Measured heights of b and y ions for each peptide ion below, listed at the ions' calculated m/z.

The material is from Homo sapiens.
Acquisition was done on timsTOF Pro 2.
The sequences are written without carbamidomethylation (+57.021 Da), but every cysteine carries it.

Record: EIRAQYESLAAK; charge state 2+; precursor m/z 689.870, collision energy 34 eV
Peak: 289.187 / 61 (y3), Peak: 399.235 / 72 (b3), Peak: 470.272 / 67 (b4), Peak: 489.303 / 72 (y5), Peak: 598.331 / 82 (b5), Peak: 618.346 / 45 (y6)
Peak: 761.394 / 41 (b6), Peak: 781.409 / 52 (y7), Peak: 890.437 / 57 (b7), Peak: 909.468 / 11 (y8), Peak: 977.469 / 100 (b8), Peak: 980.505 / 83 (y9)
Peak: 1090.553 / 38 (b9), Peak: 1161.590 / 40 (b10), Peak: 1232.627 / 59 (b11)

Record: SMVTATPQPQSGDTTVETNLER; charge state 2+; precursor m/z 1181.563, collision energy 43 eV
Peak: 490.233 / 44 (b5), Peak: 591.281 / 100 (b6), Peak: 688.333 / 75 (b7), Peak: 761.379 / 68 (y6), Peak: 816.392 / 83 (b8), Peak: 1041.503 / 85 (b10)
Peak: 1062.543 / 54 (y9), Peak: 1177.570 / 41 (y10), Peak: 1185.557 / 90 (b12)

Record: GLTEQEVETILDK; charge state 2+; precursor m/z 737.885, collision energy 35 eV
Peak: 262.140 / 17 (y2), Peak: 272.160 / 23 (b3), Peak: 375.224 / 77 (y3), Peak: 401.203 / 22 (b4), Peak: 488.308 / 17 (y4), Peak: 529.262 / 18 (b5)
Peak: 589.356 / 38 (y5), Peak: 658.304 / 48 (b6), Peak: 718.398 / 72 (y6), Peak: 757.373 / 14 (b7), Peak: 817.467 / 69 (y7), Peak: 886.415 / 11 (b8)
Peak: 946.509 / 100 (y8), Peak: 987.463 / 28 (b9), Peak: 1074.568 / 70 (y9), Peak: 1100.547 / 13 (b10), Peak: 1203.610 / 40 (y10), Peak: 1213.631 / 12 (b11)
Peak: 1304.658 / 12 (y11)

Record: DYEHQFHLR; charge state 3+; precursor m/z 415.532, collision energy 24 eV
Peak: 288.203 / 47 (y2), Peak: 350.698 / 75 (y5^2), Peak: 419.228 / 100 (y6^2), Peak: 425.262 / 17 (y3), Peak: 483.749 / 52 (y7^2), Peak: 545.199 / 41 (b4)
Peak: 572.330 / 59 (y4), Peak: 673.258 / 29 (b5), Peak: 700.389 / 32 (y5), Peak: 837.448 / 29 (y6), Peak: 957.385 / 22 (b7)

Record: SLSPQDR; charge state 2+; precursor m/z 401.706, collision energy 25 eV
Peak: 288.155 / 11 (b3), Peak: 290.146 / 9 (y2), Peak: 385.208 / 8 (b4), Peak: 418.204 / 15 (y3), Peak: 515.257 / 14 (y4), Peak: 602.289 / 100 (y5)
Peak: 715.373 / 20 (y6)

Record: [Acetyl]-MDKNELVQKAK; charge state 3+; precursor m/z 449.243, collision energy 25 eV
Peak: 209.094 / 56 (b3^2), Peak: 218.150 / 19 (y2), Peak: 343.732 / 29 (y6^2), Peak: 346.245 / 42 (y3), Peak: 387.179 / 21 (b6^2), Peak: 417.180 / 23 (b3)
Peak: 465.274 / 22 (y8^2), Peak: 474.303 / 100 (y4), Peak: 529.322 / 26 (y9^2), Peak: 531.223 / 21 (b4), Peak: 573.372 / 99 (y5), Peak: 586.835 / 61 (y10^2)
Peak: 600.308 / 14 (b10^2), Peak: 660.266 / 63 (b5), Peak: 686.456 / 19 (y6), Peak: 773.350 / 41 (b6), Peak: 815.499 / 27 (y7), Peak: 872.418 / 12 (b7)
Peak: 929.541 / 23 (y8), Peak: 1000.477 / 4 (b8)

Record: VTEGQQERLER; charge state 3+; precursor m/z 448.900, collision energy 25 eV
Peak: 304.162 / 8 (y2), Peak: 351.698 / 9 (y5^2), Peak: 417.246 / 8 (y3), Peak: 508.268 / 25 (y8^2), Peak: 572.789 / 43 (y9^2), Peak: 623.313 / 100 (y10^2)
Peak: 830.448 / 10 (y6)

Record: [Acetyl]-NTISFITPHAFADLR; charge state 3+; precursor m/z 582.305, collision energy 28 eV
Peak: 311.171 / 13 (y5^2), Peak: 371.193 / 28 (b3), Peak: 415.219 / 24 (y7^2), Peak: 527.272 / 30 (b9^2), Peak: 562.790 / 27 (b10^2), Peak: 621.336 / 72 (y5)
Peak: 692.373 / 100 (y6), Peak: 829.432 / 22 (y7), Peak: 1053.536 / 16 (b9), Peak: 1124.573 / 19 (b10)

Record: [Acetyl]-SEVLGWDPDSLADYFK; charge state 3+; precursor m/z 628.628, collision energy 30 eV
Peak: 294.181 / 60 (y2), Peak: 457.245 / 42 (y3), Peak: 714.346 / 54 (b6), Peak: 763.862 / 100 (y13^2), Peak: 813.396 / 23 (y14^2), Peak: 843.425 / 9 (y7)
Peak: 877.917 / 86 (y15^2), Peak: 1128.484 / 9 (b10)

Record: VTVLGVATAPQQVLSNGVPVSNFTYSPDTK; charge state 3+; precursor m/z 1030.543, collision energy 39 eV
Peak: 300.192 / 28 (b3), Peak: 413.276 / 9 (b4), Peak: 460.240 / 63 (y4), Peak: 470.297 / 55 (b5), Peak: 547.272 / 51 (y5), Peak: 569.366 / 39 (b6)
Peak: 640.403 / 47 (b7), Peak: 678.328 / 100 (y12^2), Peak: 710.336 / 19 (y6), Peak: 741.451 / 65 (b8), Peak: 756.372 / 34 (y14^2), Peak: 811.383 / 51 (y7)
Peak: 812.488 / 36 (b9), Peak: 856.910 / 48 (y16^2), Peak: 913.452 / 42 (y17^2), Peak: 958.452 / 31 (y8), Peak: 962.986 / 38 (y18^2), Peak: 1027.016 / 29 (y19^2)
Peak: 1037.599 / 17 (b11), Peak: 1139.571 / 49 (y21^2), Peak: 1159.527 / 23 (y10), Peak: 1165.658 / 18 (b12), Peak: 1175.090 / 42 (y22^2), Peak: 1225.614 / 37 (y23^2)
Peak: 1258.595 / 40 (y11), Peak: 1261.132 / 56 (y24^2), Peak: 1355.648 / 40 (y12)